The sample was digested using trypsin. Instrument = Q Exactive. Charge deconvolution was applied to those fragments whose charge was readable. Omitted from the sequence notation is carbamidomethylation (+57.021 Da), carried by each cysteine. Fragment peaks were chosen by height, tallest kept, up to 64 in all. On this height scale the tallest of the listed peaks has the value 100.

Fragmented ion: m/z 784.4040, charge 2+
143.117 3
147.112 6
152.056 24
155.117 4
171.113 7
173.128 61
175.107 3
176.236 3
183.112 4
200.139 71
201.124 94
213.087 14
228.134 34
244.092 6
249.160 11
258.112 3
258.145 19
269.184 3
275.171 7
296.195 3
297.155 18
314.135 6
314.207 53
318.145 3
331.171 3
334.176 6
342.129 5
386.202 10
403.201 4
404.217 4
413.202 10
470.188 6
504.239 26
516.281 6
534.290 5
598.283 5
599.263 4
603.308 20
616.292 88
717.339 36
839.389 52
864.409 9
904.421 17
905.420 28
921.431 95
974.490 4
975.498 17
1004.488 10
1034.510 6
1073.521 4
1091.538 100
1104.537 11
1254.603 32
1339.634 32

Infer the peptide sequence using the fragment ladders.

For the precursor at m/z 784.4040 in charge state 2+, the neutral mass is 1566.793 Da.

y series read C-terminus first; origin at water plus a proton (19.018):
y1 147.112: +128.094 = K
y2 275.171: +128.059 = Q
y3 404.217: +129.046 = E
y5 616.292: +212.075 = maybe D + P; order not shown
y6 717.339: +101.047 = T
y7 864.409: +147.070 = F
y8 921.431: +57.022 = G
y9 1034.510: +113.079 = L/I
y10 1091.538: +57.028 = G
y11 1254.603: +163.065 = Y
Between the last y ion and the whole peptide (MH+): 313.20 = a gap of unknown composition

b series, N-terminal residue first, counted from a proton (1.007):
b2 201.124: +200.117 = maybe L/I + S, or T + V; order not shown
b3 314.207: +113.083 = L/I
b5 534.290: +220.083 = maybe G + Y; order not shown

Partial sequence: {200.117}LYGLGFT{212.075}EQK. L = Leu or Ile.

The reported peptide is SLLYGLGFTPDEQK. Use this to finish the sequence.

200.117 = SL (calculated 200.116)
212.075 = PD (calculated 212.080)
Calculated mass 1566.793 Da; observed 1566.793 Da.

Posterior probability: 0.99
Fragment ions: 143.12 = int. GL-28, 147.11 = y1, 171.11 = int. GL, 173.13 = a2, 183.11 = b2-18, 201.12 = b2, 213.09 = int. PD, 228.13 = int. GLG, 258.15 = y2-17, 275.17 = y2, 296.20 = b3-18, 314.14 = int. TPD, 314.21 = b3, 334.18 = int. LYG, 342.13 = int. PDE, 386.20 = y3-18, 404.22 = y3, 470.19 = int. PDEQ, 516.28 = b5-18, 534.29 = b5, 598.28 = y5-18, 599.26 = y5-17, 616.29 = y5, 717.34 = y6, 864.41 = y7, 921.43 = y8, 1034.51 = y9, 1073.52 = y10-18, 1091.54 = y10, 1254.60 = y11